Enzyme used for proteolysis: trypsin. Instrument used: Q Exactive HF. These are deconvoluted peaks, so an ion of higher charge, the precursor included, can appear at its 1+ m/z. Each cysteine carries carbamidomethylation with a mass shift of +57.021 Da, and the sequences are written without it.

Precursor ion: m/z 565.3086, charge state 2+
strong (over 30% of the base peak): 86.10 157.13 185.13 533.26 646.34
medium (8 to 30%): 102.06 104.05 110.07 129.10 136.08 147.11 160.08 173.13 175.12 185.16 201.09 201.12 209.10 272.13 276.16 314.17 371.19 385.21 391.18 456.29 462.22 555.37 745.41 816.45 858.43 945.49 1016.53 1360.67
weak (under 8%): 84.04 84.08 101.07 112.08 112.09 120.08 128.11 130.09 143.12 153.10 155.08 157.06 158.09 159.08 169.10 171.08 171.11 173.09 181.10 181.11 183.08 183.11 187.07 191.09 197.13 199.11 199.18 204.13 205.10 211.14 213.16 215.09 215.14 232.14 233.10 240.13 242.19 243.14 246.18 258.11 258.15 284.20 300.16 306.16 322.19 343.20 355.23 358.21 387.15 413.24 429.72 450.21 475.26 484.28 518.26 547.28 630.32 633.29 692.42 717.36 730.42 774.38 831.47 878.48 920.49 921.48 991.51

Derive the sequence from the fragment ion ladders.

The precursor at m/z 565.3086, charge 2+, has a neutral mass of 1128.603 Da.

The y ions, taken from the C-terminus, build up from water plus a proton (19.018):
y1 147.11: +128.09 = K
y2 276.16: +129.05 = E
y3 391.18: +115.02 = D
y4 462.22: +71.04 = A
y5 533.26: +71.04 = A
y6 646.34: +113.08 = L/I
y7 745.41: +99.07 = V
y8 816.45: +71.04 = A
y9 945.49: +129.04 = E
y10 1016.53: +71.04 = A
From the last y ion up to MH+: 113.08 = L/I

Stepping through the b ions from the N-terminus, beginning from a proton (1.007):
b2 185.13: +184.12 = tentatively A + L/I, order unknown
b3 314.17: +129.04 = E
b4 385.21: +71.04 = A
b5 484.28: +99.07 = V

Record: peptide LAEAVIAADEK, matched; mass 1128.603 Da, calculated. Caveat: nothing in these steps tells L from I.

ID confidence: 99%
Peak labels:
imm. E-H2O	84.04
imm. K-NH3	84.08
imm. L/I	86.10
imm. E	102.06
y1-H2O	129.10
y1-NH3	130.09
int. AV-CO	143.12
y1	147.11
a2	157.13
int. AD-CO	159.08
int. AV	171.11
int. AE-CO	173.09
int. AE-H2O	183.08
b2	185.13
int. VI-CO	185.16
int. AD	187.07
int. AE	201.09
int. VI	213.16
int. AAD	258.11
y2-H2O	258.15
int. AEA	272.13
y2	276.16
int. AVI	284.20
int. EAV	300.16
b3	314.17
int. AVIA	355.23
int. AEAV	371.19
b4	385.21
int. AADE	387.15
y3	391.18
int. EAVI	413.24
y4	462.22
b5	484.28
y5	533.26
y6	646.34
y7	745.41
y8	816.45
y9	945.49
y10	1016.53